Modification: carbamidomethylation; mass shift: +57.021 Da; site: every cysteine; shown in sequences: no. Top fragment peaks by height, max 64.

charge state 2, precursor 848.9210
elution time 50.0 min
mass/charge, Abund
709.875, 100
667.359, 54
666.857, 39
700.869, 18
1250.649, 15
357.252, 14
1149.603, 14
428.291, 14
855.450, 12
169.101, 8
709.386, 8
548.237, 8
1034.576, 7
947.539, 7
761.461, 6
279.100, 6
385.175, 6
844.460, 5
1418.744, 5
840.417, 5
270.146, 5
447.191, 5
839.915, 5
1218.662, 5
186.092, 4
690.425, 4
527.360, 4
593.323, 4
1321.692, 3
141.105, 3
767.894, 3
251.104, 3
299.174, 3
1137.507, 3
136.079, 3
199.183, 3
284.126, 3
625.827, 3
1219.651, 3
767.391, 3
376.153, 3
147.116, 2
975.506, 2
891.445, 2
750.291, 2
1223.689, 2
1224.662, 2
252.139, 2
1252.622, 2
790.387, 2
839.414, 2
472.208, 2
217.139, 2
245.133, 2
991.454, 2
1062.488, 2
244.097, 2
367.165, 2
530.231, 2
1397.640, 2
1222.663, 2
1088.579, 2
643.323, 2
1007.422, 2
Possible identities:
1. YDPATN[+0.9840]SWAYVAPLK	very high
Mods: deamidation on N6
Calculated monoisotopic mass: 1695.8144 Da
Mass error: +7.7 ppm
Intensity explained: 59%
Neutral mass: 1695.827 Da
Interpreted peaks: [(136.079, "imm Y"), (147.116, "y1"), (251.104, "a2"), (270.146, "internal PAT"), (279.100, "b2"), (284.126, "internal DPA"), (357.252, "y3"), (376.153, "b3"), (385.175, "internal DPAT"), (428.291, "y4"), (447.191, "b4"), (472.208, "internal PATN[+0.9840]S"), (527.360, "y5"), (530.231, "b5-H2O"), (548.237, "b5"), (625.827, "y11(2+)"), (690.425, "y6"), (700.869, "y13-H2O(2+)"), (709.875, "y13(2+)"), (761.461, "y7"), (767.391, "y14(2+)"), (767.894, "y14(2+) M+1"), (839.915, "p-H2O(2+)"), (840.417, "p-H2O(2+) M+1"), (947.539, "y8"), (1007.422, "b9"), (1034.576, "y9"), (1149.603, "y10"), (1250.649, "y11"), (1321.692, "y12"), (1418.744, "y13")]

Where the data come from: The analysed material came from Homo sapiens. Enzyme: trypsin. The data were collected using HCD fragmentation.